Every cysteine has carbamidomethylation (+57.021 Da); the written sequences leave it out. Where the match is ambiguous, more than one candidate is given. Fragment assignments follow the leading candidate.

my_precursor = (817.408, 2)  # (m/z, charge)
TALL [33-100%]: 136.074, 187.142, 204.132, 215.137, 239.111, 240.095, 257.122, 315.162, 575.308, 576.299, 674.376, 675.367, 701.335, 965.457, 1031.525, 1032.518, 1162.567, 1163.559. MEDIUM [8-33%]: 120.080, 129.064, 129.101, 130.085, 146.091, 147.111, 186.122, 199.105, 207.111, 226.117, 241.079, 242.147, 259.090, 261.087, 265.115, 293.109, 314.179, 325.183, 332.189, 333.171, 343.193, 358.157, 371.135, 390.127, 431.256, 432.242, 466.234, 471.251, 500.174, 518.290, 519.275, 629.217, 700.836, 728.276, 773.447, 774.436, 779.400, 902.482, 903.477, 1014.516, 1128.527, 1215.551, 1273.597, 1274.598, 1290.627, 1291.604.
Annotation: 147.111 = y1+ +K | 204.132 = y2+ +G | 332.189 = y3+ +Q | 431.256 = y4+ +V | 518.290 = y5+ +S | 575.308 = y6+ +G | 674.376 = y7+ +V | 773.447 = y8+ +V | 902.482 = y9+ +E | 1031.525 = y10+ +E | 1162.567 = y11+ +M | 1290.627 = y12+ +Q | 215.137 = b2+ +TL | 343.193 = b3+ +Q | 471.251 = b4+ +Q | 129.101 = y1-H2O+ | 130.085 = y1-NH3+ | 186.122 = y2-H2O+ | 314.179 = y3-H2O+ | 315.162 = y3-NH3+ | 1273.597 = y12-NH3+ | 700.836 = y13-H2O++ | 701.335 = y13-NH3++ | 325.183 = b3-H2O+ | 187.142 = a2+ | 241.079 = int. EE-H2O | 242.147 = int. LQ | 257.122 = int. QQ | 259.090 = int. EE | 261.087 = int. ME | 358.157 = int. EEV | 390.127 = int. MEE | 1274.598 = y12-NH3+ isotope
Ranked matches: {"TLQQMEEVVGSVQGK as its M+1 isotope": "85%"}
Modifications: none
Formula: C68H117N19O25S
Matched intensity: 58%
Bonds covered: 13 of 14
Protein match: Tetratricopeptide repeat protein 5 (TTC5, Q8N0Z6)
Protein's organism: Homo sapiens
Measured neutral mass: 1632.801 Da (M+1 peak)

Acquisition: This sample is of Homo sapiens origin. Peptides were produced with trypsin as the protease. MS2 fragmentation method: HCD.